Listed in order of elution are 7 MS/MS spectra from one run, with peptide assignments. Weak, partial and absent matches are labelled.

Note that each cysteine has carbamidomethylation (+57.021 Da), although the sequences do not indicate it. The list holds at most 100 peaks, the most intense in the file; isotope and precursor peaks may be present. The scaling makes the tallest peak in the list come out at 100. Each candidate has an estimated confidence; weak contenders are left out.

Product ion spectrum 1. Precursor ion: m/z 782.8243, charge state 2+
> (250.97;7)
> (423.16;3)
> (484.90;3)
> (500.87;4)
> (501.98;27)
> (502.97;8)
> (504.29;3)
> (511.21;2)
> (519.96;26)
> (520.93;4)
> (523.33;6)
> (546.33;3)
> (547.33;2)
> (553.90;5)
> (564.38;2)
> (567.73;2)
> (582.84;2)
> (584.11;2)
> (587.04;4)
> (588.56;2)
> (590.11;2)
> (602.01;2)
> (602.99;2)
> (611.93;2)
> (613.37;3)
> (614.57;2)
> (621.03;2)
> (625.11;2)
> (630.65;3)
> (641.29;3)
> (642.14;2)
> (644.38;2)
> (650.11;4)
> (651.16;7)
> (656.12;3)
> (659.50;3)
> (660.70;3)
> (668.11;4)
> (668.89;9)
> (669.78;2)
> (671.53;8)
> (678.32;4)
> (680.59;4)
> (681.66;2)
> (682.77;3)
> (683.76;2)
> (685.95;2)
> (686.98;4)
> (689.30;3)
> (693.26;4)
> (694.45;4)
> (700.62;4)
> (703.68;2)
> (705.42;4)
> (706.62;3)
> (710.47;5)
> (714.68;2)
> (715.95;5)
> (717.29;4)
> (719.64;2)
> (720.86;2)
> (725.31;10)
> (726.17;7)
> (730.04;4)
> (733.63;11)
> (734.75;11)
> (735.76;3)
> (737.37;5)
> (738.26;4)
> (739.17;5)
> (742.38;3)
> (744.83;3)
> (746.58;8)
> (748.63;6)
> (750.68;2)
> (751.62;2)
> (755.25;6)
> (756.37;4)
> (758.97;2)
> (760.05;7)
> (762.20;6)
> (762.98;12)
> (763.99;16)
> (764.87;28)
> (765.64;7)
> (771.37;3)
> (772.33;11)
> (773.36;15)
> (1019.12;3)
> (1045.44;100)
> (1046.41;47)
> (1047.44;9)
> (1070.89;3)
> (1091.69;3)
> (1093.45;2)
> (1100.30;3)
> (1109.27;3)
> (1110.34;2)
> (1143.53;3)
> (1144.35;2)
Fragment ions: nothing assigned
Proposed sequence: not identified

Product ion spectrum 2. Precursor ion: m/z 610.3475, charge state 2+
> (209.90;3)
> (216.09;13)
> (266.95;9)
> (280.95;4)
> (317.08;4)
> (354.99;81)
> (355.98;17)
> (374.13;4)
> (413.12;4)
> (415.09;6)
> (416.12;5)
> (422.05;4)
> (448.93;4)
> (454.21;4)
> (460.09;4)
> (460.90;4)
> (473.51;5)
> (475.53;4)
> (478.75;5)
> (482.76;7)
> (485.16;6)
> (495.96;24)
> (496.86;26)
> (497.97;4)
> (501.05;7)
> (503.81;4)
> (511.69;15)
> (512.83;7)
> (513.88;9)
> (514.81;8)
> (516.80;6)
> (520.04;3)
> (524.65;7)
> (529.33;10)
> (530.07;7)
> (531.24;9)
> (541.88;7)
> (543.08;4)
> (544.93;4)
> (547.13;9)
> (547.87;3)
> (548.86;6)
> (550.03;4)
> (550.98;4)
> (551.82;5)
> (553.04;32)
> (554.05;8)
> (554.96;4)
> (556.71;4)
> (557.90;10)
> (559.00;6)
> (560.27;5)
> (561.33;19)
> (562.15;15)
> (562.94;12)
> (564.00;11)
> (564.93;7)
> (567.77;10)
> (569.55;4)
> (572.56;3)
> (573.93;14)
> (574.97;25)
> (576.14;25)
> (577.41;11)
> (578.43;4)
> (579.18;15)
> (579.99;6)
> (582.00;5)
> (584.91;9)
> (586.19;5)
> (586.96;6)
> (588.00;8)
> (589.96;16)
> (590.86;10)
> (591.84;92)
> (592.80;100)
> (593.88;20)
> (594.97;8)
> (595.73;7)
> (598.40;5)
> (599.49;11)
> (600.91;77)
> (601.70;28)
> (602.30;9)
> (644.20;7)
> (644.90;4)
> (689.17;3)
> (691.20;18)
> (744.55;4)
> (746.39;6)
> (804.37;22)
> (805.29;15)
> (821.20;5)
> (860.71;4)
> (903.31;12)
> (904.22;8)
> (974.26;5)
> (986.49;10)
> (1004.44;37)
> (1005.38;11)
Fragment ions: 691.20 y7; 804.37 y8 +L; 903.31 y9 +V; 1004.44 y10 +T; 216.09 b2 +SK; 317.08 b3 +T; 529.33 b5 +VL; 644.20 b6 +D; 974.26 b10; 415.09 y4-17; 986.49 y10-18; 600.91 precursor-18^2; 904.22 y9 M+1; 1005.38 y10 M+1
Proposed sequence: SKTVLDGSVSVK
Match probability: 90%
Molecular formula: C52H94N14O19 | Mass error: -1.2 ppm | Bond coverage: 6 of 11 | From protein: Uncharacterized protein (PMACD_LOCUS5459, A0A821QV38)

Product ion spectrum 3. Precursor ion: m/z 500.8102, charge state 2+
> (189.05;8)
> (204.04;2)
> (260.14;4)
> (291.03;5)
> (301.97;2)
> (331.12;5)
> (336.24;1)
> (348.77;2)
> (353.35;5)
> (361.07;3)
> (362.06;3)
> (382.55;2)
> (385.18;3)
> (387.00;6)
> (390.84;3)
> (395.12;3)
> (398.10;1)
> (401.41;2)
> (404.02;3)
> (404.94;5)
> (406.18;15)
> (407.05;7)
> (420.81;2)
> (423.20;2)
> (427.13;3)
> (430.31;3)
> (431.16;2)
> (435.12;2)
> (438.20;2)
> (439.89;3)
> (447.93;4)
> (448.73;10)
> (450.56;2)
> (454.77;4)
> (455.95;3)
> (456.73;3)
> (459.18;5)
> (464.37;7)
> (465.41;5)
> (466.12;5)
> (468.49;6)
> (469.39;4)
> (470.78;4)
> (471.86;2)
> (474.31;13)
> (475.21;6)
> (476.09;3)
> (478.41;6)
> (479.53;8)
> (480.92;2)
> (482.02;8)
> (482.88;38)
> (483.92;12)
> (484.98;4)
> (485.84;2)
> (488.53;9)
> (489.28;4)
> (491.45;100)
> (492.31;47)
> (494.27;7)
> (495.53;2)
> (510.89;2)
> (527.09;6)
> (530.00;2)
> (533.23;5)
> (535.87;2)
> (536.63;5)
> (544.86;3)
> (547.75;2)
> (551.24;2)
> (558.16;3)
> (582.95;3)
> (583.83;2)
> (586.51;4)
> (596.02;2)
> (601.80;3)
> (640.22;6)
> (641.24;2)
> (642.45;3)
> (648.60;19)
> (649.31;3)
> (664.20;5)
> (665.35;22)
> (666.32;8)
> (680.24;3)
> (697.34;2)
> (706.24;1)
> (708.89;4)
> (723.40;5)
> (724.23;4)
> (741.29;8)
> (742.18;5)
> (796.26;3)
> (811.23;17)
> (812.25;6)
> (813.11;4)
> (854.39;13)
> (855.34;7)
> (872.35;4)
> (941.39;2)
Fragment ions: 260.14 y2 +LK; 361.07 y3 +T; 474.31 y4 +L; 527.09 b4; 640.22 b5 +L; 741.29 b6 +T; 854.39 b7 +L; 723.40 b6-18; 491.45 precursor-18^2; 475.21 y4 M+1; 641.24 b5 M+1; 742.18 b6 M+1; 855.34 b7 M+1
Proposed sequence: RLQELTLK
Match probability: 55%
Not ruled out: something unlisted 45%

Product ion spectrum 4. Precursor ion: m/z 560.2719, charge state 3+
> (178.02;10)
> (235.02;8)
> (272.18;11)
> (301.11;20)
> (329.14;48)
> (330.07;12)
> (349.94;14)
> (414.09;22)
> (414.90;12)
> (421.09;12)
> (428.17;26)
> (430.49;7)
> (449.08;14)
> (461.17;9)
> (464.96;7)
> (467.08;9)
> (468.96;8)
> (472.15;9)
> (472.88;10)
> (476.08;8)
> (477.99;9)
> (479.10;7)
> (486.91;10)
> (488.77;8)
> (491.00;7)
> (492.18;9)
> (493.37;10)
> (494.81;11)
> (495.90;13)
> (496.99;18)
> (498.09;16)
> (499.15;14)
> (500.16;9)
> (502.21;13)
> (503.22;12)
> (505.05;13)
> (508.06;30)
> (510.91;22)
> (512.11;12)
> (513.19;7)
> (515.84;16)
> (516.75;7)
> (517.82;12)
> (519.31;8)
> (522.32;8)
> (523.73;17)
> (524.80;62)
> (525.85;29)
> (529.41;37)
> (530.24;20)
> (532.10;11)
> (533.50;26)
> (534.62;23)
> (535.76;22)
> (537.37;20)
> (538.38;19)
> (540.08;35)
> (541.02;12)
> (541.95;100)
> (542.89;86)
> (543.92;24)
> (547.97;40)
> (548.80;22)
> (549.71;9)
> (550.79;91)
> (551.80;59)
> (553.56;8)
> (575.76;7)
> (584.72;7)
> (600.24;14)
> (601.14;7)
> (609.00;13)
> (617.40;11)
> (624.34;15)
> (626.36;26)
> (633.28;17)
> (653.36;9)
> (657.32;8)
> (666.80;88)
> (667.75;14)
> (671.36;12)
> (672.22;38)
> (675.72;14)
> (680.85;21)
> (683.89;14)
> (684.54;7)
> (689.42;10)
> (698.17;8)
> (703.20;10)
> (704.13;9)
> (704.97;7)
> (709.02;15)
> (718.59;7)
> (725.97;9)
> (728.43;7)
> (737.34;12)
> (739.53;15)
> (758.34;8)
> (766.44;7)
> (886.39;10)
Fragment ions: 272.18 y2 +PR; 329.14 y3 +G; 428.17 y4 +V; 529.41 y5 +T; 600.24 y6 +A; 671.36 y7 +A; 461.17 y9^2 +SY; 633.28 y12^2 +DQT; 301.11 b3 +NDA; 414.09 b4 +I; 657.32 b6 +DQ; 758.34 b7 +T; 540.08 b10^2 +SYA; 626.36 b12^2 +AT; 675.72 b13^2 +V; 666.80 b13-18^2; 601.14 y6 M+1
Proposed sequence: NDAIDQTSYAATVGPR
Match probability: 90%
Molecular formula: C70H111N21O27 | Mass error: -1.2 ppm | Bond coverage: 10 of 15

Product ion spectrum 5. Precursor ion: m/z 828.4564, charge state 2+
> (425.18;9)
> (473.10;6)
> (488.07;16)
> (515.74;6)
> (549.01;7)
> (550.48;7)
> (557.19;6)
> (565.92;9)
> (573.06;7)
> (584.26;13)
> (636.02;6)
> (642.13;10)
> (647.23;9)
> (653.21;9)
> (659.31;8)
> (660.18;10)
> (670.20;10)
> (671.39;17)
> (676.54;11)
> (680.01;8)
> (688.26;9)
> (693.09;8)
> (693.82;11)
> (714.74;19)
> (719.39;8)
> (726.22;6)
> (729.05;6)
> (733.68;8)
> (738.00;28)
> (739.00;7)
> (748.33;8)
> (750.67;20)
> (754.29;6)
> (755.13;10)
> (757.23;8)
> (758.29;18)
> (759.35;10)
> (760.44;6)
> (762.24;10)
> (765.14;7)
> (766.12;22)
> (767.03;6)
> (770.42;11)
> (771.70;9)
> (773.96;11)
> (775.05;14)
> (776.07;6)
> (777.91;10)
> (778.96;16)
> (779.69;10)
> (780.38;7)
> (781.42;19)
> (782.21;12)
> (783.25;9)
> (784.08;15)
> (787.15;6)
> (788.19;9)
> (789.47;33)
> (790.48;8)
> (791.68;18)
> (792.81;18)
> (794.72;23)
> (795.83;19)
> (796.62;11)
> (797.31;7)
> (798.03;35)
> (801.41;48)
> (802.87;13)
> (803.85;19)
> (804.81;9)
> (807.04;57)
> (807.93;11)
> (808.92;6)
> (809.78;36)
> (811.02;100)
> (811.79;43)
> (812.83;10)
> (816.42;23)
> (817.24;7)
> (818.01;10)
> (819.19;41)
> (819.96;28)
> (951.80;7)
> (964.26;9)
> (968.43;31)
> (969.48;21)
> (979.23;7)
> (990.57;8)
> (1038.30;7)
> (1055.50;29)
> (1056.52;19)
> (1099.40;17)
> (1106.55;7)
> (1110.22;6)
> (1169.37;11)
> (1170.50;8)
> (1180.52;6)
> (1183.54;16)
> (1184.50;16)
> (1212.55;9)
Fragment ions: 688.26 y5; 801.41 y6 +I; 550.48 y9^2 +LAN; 557.19 b5; 968.43 b9; 671.39 y5-17; 653.21 b6-17; 1212.55 b11 or y10; 819.19 precursor-18^2; 969.48 b9 M+1
Proposed sequence: DLTNILANIDERLR
Match probability: 45%
Not ruled out: something unlisted 55%

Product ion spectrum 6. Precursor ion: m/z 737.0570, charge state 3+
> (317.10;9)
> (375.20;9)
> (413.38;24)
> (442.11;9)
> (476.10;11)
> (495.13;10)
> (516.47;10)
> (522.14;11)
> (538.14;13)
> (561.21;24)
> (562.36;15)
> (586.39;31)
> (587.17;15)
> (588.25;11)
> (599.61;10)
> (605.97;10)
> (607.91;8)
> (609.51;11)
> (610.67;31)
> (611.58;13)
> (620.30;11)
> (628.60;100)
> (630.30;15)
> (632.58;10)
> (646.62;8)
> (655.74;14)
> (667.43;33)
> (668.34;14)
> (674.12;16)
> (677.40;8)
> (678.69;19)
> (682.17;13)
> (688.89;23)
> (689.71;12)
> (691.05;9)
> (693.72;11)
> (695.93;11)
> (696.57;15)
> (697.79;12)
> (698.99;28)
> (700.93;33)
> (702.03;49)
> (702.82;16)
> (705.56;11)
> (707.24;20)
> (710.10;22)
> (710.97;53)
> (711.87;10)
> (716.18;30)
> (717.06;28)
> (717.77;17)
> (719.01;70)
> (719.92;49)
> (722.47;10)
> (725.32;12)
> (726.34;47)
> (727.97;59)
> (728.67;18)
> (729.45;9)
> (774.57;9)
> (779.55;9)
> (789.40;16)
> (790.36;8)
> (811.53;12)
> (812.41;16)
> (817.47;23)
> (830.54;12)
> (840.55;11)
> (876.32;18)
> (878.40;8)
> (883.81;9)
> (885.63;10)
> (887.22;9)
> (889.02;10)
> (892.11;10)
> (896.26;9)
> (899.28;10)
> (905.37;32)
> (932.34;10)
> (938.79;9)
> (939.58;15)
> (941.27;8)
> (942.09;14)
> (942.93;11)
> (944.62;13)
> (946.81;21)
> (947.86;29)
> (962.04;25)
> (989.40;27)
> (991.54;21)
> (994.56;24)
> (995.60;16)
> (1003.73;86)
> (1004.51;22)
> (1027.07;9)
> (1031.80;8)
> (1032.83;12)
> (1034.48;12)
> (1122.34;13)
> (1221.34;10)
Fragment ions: 317.10 y3 +IGK; 789.40 y8; 876.32 y9 +S; 989.40 y10 +I; 830.54 y16^2; 887.22 y17^2 +L; 561.21 b10^2; 610.67 b11^2 +V; 667.43 b12^2 +I; 710.97 b13^2 +S; 840.55 b16^2 +DSG; 1003.73 b19^2 +NVI; 1031.80 b20^2 +G; 702.03 b13-18^2; 790.36 y8 M+1
Proposed sequence: HADILWNTAVVISDSGNVIGK
Match probability: 95%
Molecular formula: C98H157N27O31 | Mass error: -2.1 ppm | Bond coverage: 10 of 20

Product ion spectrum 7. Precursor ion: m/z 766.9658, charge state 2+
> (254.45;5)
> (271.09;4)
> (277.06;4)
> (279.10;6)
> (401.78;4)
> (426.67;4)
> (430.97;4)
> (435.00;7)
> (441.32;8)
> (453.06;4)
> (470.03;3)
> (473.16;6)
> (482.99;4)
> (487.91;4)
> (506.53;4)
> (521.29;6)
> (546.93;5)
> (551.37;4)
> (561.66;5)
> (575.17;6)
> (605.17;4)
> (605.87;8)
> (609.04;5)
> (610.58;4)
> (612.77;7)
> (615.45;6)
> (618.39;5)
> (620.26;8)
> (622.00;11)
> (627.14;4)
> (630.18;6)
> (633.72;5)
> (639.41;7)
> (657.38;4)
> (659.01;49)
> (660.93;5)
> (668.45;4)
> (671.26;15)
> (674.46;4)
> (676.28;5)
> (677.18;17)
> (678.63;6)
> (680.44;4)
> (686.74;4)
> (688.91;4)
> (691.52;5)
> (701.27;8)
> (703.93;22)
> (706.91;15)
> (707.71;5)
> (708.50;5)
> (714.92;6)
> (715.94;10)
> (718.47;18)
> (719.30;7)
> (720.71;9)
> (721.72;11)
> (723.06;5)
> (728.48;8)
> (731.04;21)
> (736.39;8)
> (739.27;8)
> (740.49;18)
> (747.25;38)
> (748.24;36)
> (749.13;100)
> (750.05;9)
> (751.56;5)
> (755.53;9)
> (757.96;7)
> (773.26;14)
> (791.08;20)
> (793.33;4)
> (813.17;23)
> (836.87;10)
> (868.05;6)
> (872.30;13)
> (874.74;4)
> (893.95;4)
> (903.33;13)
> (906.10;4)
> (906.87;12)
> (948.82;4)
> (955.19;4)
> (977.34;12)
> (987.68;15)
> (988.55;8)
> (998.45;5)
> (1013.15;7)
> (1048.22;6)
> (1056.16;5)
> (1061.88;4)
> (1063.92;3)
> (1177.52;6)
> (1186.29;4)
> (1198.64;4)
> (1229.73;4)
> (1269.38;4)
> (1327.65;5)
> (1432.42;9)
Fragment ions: nothing assigned
Proposed sequence: unassigned

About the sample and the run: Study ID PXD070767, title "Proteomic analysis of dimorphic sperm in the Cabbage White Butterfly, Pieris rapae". Source organism: Pieris rapae rapae. Sperm from ejaculatory duct separated by panning in PBS with protease inhibitor, pelleted; tryptic peptides on 50 cm PepMap C18, 240 min gradient, Orbitrap Fusion Lumos DDA positive mode, CID MS2; label-free quantification in Proteome Discoverer 2.4. Experimental condition: health: wild-caught adult male. The digestion used trypsin. Instrument used: Orbitrap Fusion Lumos. Fragmentation used: CID. Expect fragment mass errors of up to 0.5 m/z.